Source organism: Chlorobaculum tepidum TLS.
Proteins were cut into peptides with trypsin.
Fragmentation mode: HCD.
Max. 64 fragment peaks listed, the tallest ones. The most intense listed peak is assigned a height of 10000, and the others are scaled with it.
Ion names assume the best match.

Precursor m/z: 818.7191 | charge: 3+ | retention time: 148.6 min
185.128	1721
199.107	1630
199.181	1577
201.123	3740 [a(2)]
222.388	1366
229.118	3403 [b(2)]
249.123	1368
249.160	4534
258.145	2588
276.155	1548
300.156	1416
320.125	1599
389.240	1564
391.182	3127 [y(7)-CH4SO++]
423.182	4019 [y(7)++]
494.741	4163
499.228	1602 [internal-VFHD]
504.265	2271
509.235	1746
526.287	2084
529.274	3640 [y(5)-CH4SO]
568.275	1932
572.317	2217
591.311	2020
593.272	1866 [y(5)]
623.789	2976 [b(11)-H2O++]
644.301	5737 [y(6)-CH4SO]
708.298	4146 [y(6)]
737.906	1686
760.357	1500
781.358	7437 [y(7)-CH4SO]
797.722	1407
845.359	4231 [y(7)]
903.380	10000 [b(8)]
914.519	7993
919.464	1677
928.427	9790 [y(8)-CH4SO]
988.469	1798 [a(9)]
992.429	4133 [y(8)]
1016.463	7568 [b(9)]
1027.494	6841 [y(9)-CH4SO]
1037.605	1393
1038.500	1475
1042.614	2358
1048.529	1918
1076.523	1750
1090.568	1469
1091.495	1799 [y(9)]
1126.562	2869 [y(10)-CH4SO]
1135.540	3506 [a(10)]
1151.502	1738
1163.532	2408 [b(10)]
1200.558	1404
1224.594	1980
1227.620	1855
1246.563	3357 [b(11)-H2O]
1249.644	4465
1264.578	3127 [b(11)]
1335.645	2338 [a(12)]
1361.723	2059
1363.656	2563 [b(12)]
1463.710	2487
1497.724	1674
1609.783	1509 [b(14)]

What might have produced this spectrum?
IDSSRDDNIFTVVFHDEAM(+15.99)AR
Conf.: confident

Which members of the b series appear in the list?
b2, b8, b9, b10, b11, b12 and b14.

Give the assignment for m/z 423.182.
Assignment for m/z 423.182: y(7)++, i.e. the last 7 residues (HDEAMAR), charge 2+.

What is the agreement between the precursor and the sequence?
The error is +3.0 ppm, given a calculated m/z of 818.7167.